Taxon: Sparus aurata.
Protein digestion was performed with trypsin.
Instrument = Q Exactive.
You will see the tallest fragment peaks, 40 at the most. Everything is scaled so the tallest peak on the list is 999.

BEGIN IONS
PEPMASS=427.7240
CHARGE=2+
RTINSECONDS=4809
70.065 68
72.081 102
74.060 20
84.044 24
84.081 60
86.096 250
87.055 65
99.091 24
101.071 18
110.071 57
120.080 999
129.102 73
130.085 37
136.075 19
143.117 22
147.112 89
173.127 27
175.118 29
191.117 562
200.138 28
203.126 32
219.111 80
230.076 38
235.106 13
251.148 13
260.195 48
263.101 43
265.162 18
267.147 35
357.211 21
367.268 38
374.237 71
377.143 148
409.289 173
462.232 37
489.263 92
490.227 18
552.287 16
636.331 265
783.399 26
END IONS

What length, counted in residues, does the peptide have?
Peptide length = 7 residues.

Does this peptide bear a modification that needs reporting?
No reportable modification.

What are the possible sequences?
AFFDNLK
How sure: confident

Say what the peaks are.
84.081 immonium K-NH3
86.096 immonium L/I
87.055 immonium N
120.080 immonium F
129.102 y1-H2O
130.085 y1-NH3
147.112 y1
191.117 a2
219.111 b2
230.076 int. DN
235.106 int. FD-CO
260.195 y2
263.101 int. FD
357.211 y3-NH3
374.237 y3
377.143 int. FDN
489.263 y4
490.227 int. FDNL
636.331 y5
783.399 y6

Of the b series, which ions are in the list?
b2.

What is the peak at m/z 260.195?
For m/z 260.195, the assignment is y2: the last 2 residues (LK), charge 1+.